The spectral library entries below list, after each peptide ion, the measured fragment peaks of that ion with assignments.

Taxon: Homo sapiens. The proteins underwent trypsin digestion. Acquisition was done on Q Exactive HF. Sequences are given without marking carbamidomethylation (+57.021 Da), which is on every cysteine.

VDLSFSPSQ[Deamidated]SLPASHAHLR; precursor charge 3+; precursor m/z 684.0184
157.097 4 int. SP-CO
169.097 8 int. PA
173.129 2 int. LS-CO
175.120 6 y1
178.053 17
185.092 5 int. SP
187.108 12 a2
201.123 11 int. LS
207.113 6 int. SF-CO
210.025 6
215.103 23 b2
229.118 3 int. DL
235.107 6 int. SF
288.203 4 y2
296.124 5 int. PSQ[Deamidated]-H2O
298.140 6 int. DLS-H2O
314.134 5 int. PSQ[Deamidated]
316.151 4 int. DLS
322.140 4 int. SFS
328.187 5 b3
330.182 2
355.070 3
359.028 5
383.155 6
390.198 3
397.210 6 b4-H2O
401.166 7 int. SPSQ[Deamidated]
415.217 3 b4
425.258 5 y3
429.088 5
431.192 4
444.744 9 y8 2+
468.254 2
470.189 3
486.254 4
488.203 3
496.236 5
496.298 5 y4
514.252 6 int. PSQ[Deamidated]SL
583.272 4
601.284 4 int. PASHAH
609.321 3 y11 2+
633.359 5 y5
652.838 4 y12 2+
692.370 2
700.873 2
701.365 28 y13 2+
720.390 8 y6
735.886 3
744.880 17 y14 2+
768.382 3
791.426 6 y7
803.902 3
818.415 10 y15 2+
861.932 8 y16 2+
862.434 10 y16 2+ M+1
871.464 3
888.480 100 y8
918.470 3 y17 2+
1001.564 10 y9
1088.593 14 y10
1217.639 4 y11
1304.664 4 y12
1401.719 8 y13
Posterior probability: 99%